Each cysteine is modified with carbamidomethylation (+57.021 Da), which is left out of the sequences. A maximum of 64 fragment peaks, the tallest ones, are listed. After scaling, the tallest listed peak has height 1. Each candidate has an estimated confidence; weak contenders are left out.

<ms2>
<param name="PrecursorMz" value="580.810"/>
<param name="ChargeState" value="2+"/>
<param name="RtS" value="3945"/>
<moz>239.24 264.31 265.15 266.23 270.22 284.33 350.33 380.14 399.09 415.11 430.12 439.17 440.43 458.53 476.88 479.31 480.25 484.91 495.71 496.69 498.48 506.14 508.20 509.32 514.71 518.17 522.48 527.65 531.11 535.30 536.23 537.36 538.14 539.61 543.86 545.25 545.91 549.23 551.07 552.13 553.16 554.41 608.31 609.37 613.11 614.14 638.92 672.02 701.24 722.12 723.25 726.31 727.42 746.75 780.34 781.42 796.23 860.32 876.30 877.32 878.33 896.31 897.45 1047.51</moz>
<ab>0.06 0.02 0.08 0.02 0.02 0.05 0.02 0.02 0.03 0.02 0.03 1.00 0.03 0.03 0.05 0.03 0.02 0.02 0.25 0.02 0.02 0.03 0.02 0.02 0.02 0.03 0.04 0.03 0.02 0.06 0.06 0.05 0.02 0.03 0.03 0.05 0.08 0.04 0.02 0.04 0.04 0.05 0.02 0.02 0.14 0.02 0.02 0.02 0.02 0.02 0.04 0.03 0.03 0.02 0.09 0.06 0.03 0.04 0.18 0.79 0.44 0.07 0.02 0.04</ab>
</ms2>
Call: LGLPGDEVDNK[Label:2H(4)] [0.99]
Modifications: a SILAC label on K11; Chemical formula: C49H77[2H]4N13O19; Calculated monoisotopic mass: 1159.6023 Da; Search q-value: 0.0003; Protein: DNA-dependent protein kinase catalytic subunit (PRKDC, P78527); Species: Homo sapiens; Observed mass: 1159.605 Da; Residues the ladder does not order: N10-K11
What each peak is:
439.17 → y8^2
877.32 → y8
878.33 → y8 iso1
495.71 → y9^2
780.34 → y7
265.15 → y2
896.31 → b9
535.30 → b6-H2O
723.25 → y6
1047.51 → y10
553.16 → b6
860.32 → y8-NH3
479.31 → y4
608.31 → y5
380.14 → y3
897.45 → b9 iso1

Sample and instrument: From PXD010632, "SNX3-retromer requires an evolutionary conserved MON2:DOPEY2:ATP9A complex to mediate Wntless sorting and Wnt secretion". The sample derives from Homo sapiens. Recorded for this sample: strain: RPE-1; material: cell lysate; extract: GFP nanotrap immunoprecipitation; silac channels: GFP (light), GFP-SNX3 (medium), GFP-SNX12 (heavy). The proteins underwent trypsin digestion. Fragmentation by CID; spectra measured on LTQ Orbitrap Velos. Fragments were measured at unit resolution, so match them within 0.5 m/z.